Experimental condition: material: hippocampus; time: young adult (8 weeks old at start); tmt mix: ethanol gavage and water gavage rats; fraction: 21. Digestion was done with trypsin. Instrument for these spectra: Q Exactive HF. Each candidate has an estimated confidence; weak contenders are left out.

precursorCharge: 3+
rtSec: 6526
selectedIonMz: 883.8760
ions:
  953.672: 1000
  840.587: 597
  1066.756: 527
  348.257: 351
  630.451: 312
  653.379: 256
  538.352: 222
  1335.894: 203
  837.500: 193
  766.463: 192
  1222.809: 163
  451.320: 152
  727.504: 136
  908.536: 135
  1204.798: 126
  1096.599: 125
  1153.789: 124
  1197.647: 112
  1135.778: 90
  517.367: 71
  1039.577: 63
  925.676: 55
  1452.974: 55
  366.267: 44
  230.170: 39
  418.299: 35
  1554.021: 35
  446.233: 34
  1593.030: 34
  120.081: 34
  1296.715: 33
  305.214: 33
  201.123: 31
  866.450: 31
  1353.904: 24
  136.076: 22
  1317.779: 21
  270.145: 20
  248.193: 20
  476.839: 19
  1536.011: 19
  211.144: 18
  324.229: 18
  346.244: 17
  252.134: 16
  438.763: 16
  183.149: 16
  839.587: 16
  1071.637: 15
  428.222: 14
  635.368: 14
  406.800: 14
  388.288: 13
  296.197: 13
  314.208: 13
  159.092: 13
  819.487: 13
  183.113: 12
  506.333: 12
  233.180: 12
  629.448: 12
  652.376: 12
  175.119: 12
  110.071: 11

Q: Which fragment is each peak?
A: y1 = 451.32; y2 = 538.35; y3 = 653.38; y4 = 766.46; y5 = 837.50; y6 = 908.54; y7 = 1039.58; y8 = 1096.60; y9 = 1197.65; y10 = 1296.72; b1 = 418.30; b2 = 517.37; b3 = 630.45; b4 = 727.50; b5 = 840.59; b6 = 953.67; b7 = 1066.76; b8 = 1153.79; b10 = 1353.90; b11 = 1452.97; b12 = 1554.02; y3-H2O = 635.37; y5-H2O = 819.49; b8-H2O = 1135.78; b9-H2O = 1222.81; b10-H2O = 1335.89; b12-H2O = 1536.01; b13-H2O = 1593.03; a6 = 925.68; internal IS-H2O = 183.11; internal LP-CO = 183.15; internal IS = 201.12; internal LP = 211.14; internal IIS-H2O = 296.20; internal IIS = 314.21; internal LPL = 324.23; whole tag = 305.21

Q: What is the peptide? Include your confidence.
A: (+304.21)-LVLPLIISSLVTGMAALDSK(+304.21), probability 0.99